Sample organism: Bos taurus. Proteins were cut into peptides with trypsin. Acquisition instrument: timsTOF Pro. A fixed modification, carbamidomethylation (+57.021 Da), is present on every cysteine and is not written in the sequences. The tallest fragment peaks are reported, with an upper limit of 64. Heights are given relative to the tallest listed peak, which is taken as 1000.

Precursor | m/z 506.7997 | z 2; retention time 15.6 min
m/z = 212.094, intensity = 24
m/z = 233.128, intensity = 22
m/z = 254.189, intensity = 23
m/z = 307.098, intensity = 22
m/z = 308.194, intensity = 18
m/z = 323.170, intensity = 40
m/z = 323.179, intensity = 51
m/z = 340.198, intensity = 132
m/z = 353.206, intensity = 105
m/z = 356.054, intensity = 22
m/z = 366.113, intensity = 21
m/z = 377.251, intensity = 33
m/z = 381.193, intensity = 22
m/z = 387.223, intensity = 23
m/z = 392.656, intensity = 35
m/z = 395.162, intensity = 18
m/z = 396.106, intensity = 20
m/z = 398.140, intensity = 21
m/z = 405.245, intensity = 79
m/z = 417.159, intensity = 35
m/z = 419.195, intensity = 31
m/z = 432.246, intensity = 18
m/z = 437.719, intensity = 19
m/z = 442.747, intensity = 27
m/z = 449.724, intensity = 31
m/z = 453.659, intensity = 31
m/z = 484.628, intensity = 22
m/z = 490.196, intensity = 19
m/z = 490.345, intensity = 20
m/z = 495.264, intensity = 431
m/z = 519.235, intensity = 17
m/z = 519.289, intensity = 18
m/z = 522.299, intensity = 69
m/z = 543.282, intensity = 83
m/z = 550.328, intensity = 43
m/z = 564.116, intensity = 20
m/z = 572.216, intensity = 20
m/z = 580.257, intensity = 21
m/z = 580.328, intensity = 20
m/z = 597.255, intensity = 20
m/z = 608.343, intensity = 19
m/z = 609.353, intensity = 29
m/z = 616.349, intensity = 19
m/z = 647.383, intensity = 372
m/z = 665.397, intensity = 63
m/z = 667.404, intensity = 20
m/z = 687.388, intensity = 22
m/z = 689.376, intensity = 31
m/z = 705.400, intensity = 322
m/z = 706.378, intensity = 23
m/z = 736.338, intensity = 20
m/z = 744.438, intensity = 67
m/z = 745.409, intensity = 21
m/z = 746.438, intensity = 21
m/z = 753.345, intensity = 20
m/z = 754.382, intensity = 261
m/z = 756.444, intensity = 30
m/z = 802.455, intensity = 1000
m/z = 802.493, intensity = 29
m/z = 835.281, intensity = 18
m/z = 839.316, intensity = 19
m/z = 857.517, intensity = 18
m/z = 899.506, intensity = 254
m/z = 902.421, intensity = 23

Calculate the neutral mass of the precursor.
The calculation (m/z − 1.00728) × 2 returns 1011.585 Da.

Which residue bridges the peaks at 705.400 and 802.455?
They sit 97.055 apart, and that matches proline (P) (residue mass 97.053).

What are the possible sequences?
#1 IPPPLPNKH (almost certain, 99%)

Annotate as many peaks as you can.
ion	m/z
b3+	308.194
internal-PNK	340.198
y6++	353.206
a4+	377.251
y3-NH3+	381.193
b4+	405.245
y4+	495.264
internal-PPLPN	519.289
internal-PLPNK	550.328
y5+	608.343
internal-PPLPNK	647.383
y6+	705.400
y7+	802.455
b8+	857.517
y8+	899.506

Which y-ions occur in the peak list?
y4, y5, y6, y7 and y8.